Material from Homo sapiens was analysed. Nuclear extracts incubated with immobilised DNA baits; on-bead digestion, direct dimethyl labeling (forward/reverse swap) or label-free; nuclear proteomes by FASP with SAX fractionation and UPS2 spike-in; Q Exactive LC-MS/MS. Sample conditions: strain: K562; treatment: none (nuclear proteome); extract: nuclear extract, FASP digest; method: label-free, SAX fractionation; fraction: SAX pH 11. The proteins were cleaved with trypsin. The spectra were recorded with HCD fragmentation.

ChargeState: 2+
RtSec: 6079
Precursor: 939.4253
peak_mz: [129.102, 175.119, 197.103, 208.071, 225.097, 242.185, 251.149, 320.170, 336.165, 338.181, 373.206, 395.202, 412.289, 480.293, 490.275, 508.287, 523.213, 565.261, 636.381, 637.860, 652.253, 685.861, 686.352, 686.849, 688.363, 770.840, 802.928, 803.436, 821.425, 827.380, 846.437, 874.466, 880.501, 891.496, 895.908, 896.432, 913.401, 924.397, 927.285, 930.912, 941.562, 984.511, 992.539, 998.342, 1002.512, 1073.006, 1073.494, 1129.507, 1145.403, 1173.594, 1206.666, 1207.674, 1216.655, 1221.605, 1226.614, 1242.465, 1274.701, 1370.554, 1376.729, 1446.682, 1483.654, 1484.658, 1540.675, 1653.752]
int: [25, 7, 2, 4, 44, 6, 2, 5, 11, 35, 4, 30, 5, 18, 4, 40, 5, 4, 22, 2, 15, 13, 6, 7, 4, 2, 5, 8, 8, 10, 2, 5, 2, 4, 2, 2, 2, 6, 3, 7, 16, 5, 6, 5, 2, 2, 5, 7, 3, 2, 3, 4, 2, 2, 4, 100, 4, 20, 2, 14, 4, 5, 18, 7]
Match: SHLGLKPFAC[Carbamidomethyl]DEC[Carbamidomethyl]GMR
Reliability: very strong, 99%
Mods: carbamidomethylation on C10 and carbamidomethylation on C13
Formula: C78H124N24O24S3
Share of listed intensity explained: 68%
Bonds covered: 11 of 15
Protein match: Hypermethylated in cancer 2 protein (HIC2, Q96JB3)
Protein's organism: Homo sapiens
Neutral mass: 1876.836 Da
Residues the ladder does not order: A9-D11, C13-M15
Assignments:
* 1242.465 = y10
* 225.097 = b2
* 508.287 = b5
* 338.181 = b3
* 395.202 = b4
* 636.381 = b6
* 1370.554 = y11
* 1540.675 = y13
* 480.293 = a5
* 652.253 = y5
* 827.380 = y14++
* 1653.752 = y14
* 930.912 = prec-NH3++
* 175.119 = y1
* 242.185 = int(LK)
* 523.213 = y4
* 320.170 = b3-H2O
* 998.342 = y8
* 1484.658 = y12 M+1
* 412.289 = int(LGLK)
* 490.275 = b5-H2O
* 1483.654 = y12
* 1145.403 = y9
* 895.908 = y15++
* 880.501 = b8
* 197.103 = a2
* 251.149 = int(HL)
* 770.840 = y13++